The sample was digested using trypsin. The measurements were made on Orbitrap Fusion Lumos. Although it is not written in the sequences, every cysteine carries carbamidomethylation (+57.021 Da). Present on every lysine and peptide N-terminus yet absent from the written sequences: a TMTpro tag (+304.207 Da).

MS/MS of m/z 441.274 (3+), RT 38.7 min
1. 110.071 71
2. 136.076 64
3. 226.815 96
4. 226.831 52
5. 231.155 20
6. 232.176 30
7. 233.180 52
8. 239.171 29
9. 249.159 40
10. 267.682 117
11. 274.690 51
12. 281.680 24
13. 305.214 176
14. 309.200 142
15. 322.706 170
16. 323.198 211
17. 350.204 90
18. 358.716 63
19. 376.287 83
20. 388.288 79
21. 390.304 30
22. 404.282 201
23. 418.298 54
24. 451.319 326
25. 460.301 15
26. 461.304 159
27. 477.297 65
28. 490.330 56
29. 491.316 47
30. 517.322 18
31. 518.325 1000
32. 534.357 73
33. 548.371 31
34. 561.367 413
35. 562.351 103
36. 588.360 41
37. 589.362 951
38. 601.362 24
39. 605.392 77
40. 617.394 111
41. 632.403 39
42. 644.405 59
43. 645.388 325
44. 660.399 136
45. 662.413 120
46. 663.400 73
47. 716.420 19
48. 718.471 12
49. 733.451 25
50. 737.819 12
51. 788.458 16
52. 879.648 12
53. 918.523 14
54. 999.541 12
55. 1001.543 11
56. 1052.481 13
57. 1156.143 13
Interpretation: VGGAAQT[-18.0106]K, probability 0.90
PTMs: dehydration on T7
Theoretical neutral mass: 1320.8011 Da
Share of listed intensity explained: 74%
Backbone bonds with an ion: 7 of 7
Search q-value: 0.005
Measured neutral mass: 1320.800 Da
Order not shown by the fragments: none
Peaks accounted for: b3 518.33 | b4 589.36 | a4 561.37 | y1 451.32 | y3-NH3 645.39 | y3-NH3^2+ 323.20 | b1 404.28 | intact tag 305.21 | y3-H2O^2+ 322.71 | b2 461.30 | b5 660.40 | y3 662.41 | y2^2+ 267.68 | a1 376.29 | y2 534.36 | y4-NH3^2+ 358.72 | y3-H2O 644.41 | a3 490.33 | a5 632.40 | y4 733.45 | y4-NH3 716.42 | b6 788.46